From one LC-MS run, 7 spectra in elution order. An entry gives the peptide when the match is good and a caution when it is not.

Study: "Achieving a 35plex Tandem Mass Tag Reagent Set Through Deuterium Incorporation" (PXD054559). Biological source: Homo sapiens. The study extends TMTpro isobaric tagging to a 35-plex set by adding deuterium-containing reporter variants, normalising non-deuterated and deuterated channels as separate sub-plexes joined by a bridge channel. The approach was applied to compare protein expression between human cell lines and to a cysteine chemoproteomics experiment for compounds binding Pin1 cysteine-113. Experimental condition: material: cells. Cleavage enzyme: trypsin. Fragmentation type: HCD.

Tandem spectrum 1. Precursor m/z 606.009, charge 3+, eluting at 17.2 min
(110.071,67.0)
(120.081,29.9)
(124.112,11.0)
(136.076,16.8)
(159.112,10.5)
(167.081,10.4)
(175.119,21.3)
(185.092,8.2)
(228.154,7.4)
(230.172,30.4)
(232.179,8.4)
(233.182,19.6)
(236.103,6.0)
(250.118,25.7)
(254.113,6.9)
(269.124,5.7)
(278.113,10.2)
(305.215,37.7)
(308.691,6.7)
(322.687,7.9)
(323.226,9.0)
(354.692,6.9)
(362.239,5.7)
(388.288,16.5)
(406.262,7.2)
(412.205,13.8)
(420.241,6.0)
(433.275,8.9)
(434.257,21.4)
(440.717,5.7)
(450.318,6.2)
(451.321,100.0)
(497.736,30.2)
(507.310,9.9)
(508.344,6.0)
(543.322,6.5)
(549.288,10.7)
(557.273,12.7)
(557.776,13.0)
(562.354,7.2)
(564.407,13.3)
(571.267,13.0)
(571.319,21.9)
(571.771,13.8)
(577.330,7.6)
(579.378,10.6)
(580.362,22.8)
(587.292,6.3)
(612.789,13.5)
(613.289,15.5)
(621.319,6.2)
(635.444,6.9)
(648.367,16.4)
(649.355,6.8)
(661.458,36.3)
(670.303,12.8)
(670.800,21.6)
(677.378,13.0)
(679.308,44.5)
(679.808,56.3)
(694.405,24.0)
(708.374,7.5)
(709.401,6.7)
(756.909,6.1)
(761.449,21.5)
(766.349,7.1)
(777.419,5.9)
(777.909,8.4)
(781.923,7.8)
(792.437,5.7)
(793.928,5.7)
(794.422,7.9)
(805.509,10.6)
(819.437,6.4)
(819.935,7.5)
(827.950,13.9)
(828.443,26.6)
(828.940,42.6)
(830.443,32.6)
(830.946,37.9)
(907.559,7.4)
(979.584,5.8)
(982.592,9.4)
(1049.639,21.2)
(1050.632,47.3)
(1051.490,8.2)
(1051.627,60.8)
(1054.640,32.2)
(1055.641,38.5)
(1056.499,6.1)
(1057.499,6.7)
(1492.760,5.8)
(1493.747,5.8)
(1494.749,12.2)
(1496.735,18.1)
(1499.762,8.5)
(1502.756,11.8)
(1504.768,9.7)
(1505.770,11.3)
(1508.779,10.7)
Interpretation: unknown
Neutral mass: 1815.005 Da

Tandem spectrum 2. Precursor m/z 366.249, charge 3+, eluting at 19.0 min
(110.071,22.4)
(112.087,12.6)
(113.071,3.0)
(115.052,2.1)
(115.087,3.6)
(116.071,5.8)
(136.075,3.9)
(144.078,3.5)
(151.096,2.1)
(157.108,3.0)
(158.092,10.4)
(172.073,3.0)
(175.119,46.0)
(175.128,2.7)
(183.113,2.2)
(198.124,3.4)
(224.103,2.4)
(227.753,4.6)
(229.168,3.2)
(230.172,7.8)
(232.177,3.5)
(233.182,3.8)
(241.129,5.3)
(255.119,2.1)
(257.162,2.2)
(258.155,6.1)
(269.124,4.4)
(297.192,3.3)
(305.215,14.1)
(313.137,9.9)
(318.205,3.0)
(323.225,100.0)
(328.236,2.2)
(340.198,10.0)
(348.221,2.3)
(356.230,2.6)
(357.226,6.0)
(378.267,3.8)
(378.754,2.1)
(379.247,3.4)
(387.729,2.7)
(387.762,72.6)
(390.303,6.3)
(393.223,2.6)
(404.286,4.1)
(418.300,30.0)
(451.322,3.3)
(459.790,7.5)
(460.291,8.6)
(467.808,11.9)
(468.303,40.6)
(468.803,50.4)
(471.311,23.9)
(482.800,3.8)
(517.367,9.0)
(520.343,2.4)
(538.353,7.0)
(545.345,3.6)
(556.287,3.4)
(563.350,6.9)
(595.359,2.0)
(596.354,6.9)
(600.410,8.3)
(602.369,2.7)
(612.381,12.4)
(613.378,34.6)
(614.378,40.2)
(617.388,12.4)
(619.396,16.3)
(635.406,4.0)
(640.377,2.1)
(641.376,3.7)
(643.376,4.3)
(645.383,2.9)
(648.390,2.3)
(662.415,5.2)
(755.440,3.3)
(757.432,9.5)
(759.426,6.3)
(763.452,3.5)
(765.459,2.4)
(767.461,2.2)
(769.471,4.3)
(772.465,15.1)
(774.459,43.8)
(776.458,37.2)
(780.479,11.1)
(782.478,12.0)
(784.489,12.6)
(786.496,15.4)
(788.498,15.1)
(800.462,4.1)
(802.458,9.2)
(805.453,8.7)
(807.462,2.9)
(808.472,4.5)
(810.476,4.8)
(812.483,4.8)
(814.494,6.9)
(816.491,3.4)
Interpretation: unidentified
Neutral mass: 1095.725 Da

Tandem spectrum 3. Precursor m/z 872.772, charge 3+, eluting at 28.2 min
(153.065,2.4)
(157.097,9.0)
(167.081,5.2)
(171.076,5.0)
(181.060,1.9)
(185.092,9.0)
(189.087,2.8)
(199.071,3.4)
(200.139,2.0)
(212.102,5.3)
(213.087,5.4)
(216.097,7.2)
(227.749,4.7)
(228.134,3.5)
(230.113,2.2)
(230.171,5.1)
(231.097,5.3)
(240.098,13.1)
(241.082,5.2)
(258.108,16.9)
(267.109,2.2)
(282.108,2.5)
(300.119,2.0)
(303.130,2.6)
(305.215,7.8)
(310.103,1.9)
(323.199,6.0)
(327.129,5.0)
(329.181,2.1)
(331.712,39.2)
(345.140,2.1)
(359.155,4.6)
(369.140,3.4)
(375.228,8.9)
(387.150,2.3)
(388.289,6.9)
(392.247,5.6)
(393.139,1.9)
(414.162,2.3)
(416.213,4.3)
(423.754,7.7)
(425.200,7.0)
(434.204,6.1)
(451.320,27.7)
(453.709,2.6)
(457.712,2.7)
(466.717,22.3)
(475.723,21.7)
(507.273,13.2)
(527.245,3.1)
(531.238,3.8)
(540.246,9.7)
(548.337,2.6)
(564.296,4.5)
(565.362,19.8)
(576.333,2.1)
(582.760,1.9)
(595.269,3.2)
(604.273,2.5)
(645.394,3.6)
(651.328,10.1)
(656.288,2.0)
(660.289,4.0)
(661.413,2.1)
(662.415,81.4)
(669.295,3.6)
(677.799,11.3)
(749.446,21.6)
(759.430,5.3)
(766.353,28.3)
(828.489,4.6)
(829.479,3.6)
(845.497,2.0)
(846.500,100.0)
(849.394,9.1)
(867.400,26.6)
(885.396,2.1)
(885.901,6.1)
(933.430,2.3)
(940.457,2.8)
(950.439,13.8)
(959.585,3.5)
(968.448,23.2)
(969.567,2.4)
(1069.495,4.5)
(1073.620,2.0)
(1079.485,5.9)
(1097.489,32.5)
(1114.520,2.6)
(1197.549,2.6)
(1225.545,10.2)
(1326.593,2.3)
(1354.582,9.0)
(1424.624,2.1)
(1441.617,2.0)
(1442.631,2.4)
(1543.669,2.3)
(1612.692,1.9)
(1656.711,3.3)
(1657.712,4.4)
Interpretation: no peptide assigned
Neutral mass: 2615.294 Da

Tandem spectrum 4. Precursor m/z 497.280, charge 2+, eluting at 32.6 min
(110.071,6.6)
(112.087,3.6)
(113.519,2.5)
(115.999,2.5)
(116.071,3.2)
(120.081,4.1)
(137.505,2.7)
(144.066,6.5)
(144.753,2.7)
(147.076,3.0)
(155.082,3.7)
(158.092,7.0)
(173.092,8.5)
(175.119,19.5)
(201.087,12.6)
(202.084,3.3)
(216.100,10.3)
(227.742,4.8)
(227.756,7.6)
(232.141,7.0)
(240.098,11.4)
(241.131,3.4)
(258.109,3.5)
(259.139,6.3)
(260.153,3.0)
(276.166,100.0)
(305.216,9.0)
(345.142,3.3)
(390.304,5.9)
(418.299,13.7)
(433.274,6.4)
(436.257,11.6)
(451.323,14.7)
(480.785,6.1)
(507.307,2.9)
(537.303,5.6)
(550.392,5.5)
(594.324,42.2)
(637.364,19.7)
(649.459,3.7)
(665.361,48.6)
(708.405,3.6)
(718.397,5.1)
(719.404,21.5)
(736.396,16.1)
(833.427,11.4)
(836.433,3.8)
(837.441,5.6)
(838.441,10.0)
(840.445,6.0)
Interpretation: no confident match
Neutral mass: 992.545 Da

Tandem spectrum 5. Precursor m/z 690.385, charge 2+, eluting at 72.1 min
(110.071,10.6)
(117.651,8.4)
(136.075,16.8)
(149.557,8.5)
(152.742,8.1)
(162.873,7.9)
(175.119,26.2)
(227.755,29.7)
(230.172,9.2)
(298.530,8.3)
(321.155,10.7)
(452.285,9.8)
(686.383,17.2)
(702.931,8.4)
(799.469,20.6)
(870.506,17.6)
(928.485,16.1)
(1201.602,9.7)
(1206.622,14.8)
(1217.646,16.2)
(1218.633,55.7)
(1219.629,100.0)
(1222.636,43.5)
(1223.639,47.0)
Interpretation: [+304.2071]-FFSLAATYR (prob. 90%)
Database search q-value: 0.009; Taxon: Homo sapiens; Neutral mass: 1378.755 Da
Annotation: 136.075 = imm. Y, 175.119 = y1, 321.155 = y2-NH3, 452.285 = b1, 686.383 = b3, 799.469 = b4, 870.506 = b5, 928.485 = y8

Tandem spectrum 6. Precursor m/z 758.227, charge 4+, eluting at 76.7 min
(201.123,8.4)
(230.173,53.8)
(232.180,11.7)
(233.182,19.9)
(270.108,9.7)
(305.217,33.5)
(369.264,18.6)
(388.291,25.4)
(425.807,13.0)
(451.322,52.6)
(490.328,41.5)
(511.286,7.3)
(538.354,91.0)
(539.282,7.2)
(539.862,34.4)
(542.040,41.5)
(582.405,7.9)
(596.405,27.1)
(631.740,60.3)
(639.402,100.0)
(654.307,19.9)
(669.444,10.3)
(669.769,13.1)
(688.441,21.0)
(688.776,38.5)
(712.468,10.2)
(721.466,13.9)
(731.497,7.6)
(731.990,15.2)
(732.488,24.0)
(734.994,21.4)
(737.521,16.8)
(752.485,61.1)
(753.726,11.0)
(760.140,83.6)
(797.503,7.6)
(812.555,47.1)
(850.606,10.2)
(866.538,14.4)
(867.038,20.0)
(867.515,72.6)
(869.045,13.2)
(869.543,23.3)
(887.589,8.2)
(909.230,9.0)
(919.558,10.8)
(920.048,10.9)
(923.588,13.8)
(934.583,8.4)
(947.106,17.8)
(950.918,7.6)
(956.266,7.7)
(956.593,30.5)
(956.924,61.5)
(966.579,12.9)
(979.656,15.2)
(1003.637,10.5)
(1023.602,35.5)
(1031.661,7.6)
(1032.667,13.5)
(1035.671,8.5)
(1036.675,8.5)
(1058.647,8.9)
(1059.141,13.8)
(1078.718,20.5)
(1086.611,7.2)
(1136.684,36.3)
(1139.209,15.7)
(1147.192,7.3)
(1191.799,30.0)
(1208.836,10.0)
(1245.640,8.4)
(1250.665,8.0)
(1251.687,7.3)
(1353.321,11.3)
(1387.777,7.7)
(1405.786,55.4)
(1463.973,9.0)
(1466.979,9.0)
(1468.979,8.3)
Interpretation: [+304.2071]-K[+304.2071]IEVIK[+304.2071]PGDLGVDLTSK[+304.2071] with an M+1 precursor (prob. 90%)
Neutral mass: 3028.879 Da (M+1 peak)
Annotation: 270.108 = internal-PGD, 305.217 = intact tag, 369.264 = b1++, 425.807 = b2++, 451.322 = y1, 490.328 = b3++, 538.354 = y2, 539.282 = internal-PGDLGV, 539.862 = b4++, 542.040 = b6+++, 596.405 = b5++, 631.740 = b9+++, 639.402 = y3, 688.441 = b11+++, 688.776 = b11+++ iso1, 721.466 = b12+++, 737.521 = b1, 752.485 = y4, 753.726 = p-NH3++++, 797.503 = b14+++, 812.555 = b6++, 850.606 = b2, 867.515 = y5, 919.558 = y12++, 947.106 = b9++, 966.579 = y6, 979.656 = b3, 1023.602 = y7, 1078.718 = b4, 1136.684 = y8, 1139.209 = b13++, 1191.799 = b5, 1387.777 = y11-H2O, 1405.786 = y11

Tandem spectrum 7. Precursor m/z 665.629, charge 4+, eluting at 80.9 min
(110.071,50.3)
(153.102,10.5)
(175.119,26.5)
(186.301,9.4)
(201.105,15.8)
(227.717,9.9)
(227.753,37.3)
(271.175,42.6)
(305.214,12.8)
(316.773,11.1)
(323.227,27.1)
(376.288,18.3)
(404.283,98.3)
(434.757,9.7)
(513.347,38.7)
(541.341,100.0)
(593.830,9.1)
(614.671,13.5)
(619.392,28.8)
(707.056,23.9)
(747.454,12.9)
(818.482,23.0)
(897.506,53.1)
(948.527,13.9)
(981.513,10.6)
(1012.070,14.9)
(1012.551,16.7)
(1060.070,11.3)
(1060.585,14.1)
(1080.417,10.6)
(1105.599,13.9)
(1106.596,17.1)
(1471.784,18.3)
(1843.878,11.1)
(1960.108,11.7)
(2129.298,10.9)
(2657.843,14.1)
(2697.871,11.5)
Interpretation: unidentified
Neutral mass: 2658.487 Da